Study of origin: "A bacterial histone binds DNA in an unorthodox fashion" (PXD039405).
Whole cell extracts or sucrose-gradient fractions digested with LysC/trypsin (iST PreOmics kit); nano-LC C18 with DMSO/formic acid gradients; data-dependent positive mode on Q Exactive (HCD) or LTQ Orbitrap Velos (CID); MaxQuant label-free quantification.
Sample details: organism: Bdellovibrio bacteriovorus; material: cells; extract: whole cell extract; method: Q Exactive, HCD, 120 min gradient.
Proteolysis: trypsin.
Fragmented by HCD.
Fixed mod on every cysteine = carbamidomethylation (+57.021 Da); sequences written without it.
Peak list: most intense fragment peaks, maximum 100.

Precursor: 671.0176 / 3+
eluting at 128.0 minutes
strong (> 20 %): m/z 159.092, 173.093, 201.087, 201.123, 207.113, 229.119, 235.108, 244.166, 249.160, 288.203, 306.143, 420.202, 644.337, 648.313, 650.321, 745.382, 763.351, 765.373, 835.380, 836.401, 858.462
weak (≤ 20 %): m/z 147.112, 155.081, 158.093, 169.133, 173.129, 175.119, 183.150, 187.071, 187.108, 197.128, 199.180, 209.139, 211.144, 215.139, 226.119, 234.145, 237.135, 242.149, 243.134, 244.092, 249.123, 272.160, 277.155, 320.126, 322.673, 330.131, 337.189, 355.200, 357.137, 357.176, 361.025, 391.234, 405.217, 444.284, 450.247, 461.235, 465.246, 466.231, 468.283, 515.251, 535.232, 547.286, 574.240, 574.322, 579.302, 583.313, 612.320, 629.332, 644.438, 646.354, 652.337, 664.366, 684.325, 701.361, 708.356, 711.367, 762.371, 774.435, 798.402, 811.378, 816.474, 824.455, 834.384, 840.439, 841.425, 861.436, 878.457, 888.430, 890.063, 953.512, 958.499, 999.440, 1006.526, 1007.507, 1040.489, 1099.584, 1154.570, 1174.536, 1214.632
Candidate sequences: {"AEEPVSAIDQILTPSGDIR": "99%"}
Modifications: none; Calculated mass: 2010.0269 Da; Error: +2.0 ppm; Protein match: Endonuclease MutS2 (mutS2, A0A1Z3NA11); Protein positions: 122-140; Neutral mass: 2010.031 Da; Residues whose order the peaks leave open: A1-E2, P4-A7, D9-Q10, S15-D17
Peak labels: y6 644.337, y2 288.203, y7 745.382, y8 858.462, b2 201.087, a2 173.093, y1 175.119, y6(2+) 322.673, y5 547.286, IDQ internal 357.176, PVSAI internal 468.283, PVSAID internal 583.313, b10 1040.489, b7 684.325, PVSA internal 355.200, y11 1214.632, y12(2+) 664.366, b3 330.131, SAI internal 272.160, y1-NH3 158.093